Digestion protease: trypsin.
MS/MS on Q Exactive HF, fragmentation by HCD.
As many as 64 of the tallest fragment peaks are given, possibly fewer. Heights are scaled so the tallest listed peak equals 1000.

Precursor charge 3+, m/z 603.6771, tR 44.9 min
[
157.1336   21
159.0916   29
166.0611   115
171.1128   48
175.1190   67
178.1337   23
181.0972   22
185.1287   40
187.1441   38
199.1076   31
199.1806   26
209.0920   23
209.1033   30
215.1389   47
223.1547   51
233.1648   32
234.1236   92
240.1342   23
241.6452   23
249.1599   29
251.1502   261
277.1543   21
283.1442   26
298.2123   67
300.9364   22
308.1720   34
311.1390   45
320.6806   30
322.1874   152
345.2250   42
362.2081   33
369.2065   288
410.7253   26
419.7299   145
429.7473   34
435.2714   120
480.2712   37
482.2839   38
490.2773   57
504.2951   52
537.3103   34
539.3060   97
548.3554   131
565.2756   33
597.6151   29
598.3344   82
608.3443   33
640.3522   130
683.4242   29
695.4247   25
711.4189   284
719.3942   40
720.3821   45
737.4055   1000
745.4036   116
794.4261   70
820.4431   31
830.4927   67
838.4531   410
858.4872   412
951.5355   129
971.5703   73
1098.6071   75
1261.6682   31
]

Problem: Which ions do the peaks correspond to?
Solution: 175.12 is y1 +R, 345.23 is y3 +GL, 482.28 is y4 +H, 241.65 is y4^2, 539.31 is y5 +G, 640.35 is y6 +T, 320.68 is y6^2, 737.41 is y7 +P, 369.21 is y7^2, 838.45 is y8 +T, 419.73 is y8^2, 951.54 is y9 +I, 1098.61 is y10 +F, 1261.67 is y11 +Y, 251.15 is b2 +IH, 322.19 is b3 +A, 435.27 is b4 +L, 548.36 is b5 +L, 711.42 is b6 +Y, 858.49 is b7 +F, 429.75 is b7^2, 971.57 is b8 +I, 719.39 is y7-H2O, 720.38 is y7-NH3, 820.44 is y8-H2O, 410.73 is y8-H2O^2, 223.15 is a2, 683.42 is a6, 830.49 is a7, 157.13 is internal AL-CO, 171.11 is internal GL, 181.10 is internal TP-H2O, 185.13 is internal AL, 187.14 is internal IT-CO, 199.11 is internal TP, 209.10 is internal HA, 215.14 is internal IT, 249.16 is internal LY-CO, 277.15 is internal LY, 283.14 is internal YF-CO, 298.21 is internal ALL, 308.17 is internal HGL, 311.14 is internal YF, 362.21 is internal FIT, 537.31 is internal LLYF

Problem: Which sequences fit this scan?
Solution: IHALLYFITPTGHGLR
Probability correct: 99%

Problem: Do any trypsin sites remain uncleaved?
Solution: There are none.

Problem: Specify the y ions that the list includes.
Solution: y1, y3, y4, y5, y6, y7, y8, y9, y10 and y11.

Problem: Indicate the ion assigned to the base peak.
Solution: m/z 737.4055 represents y7, namely the last 7 residues (PTGHGLR), charge 1+.